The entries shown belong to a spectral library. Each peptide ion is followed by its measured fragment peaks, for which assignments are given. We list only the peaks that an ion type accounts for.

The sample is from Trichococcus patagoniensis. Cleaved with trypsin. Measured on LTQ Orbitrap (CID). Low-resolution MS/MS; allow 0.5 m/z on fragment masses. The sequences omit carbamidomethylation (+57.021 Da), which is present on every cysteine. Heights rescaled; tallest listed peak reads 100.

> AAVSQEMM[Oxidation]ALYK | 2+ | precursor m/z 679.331
310.08 17 y2
429.21 10 a5
451.03 8 y7++
494.25 9 y4
558.83 10 y9++
586.02 22 b6
608.36 49 y10++
641.40 36 y5
670.00 58 precursor-H2O++
717.16 10 b7
772.19 46 y6
864.21 18 b8
901.33 77 y7
935.46 12 b9
1029.20 51 y8
1030.46 30 b10-H2O
1099.34 19 y9-NH3
1116.36 100 y9
1211.25 55 b11
1212.22 6 b11 13C
Conf.: almost certain

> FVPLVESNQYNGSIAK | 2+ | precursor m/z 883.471
475.13 2 y5
556.06 5 b5
685.06 4 b6
751.40 6 y14-H2O++
760.46 100 y14++
994.50 5 y9
1014.30 4 b9
1015.29 1 b9 13C
1081.24 8 y10
1177.42 3 b10
1210.41 7 y11
1211.46 2 y11 13C
1309.39 3 y12
1310.44 1 y12 13C
1348.66 2 b12
1519.54 2 y14
Conf.: highly likely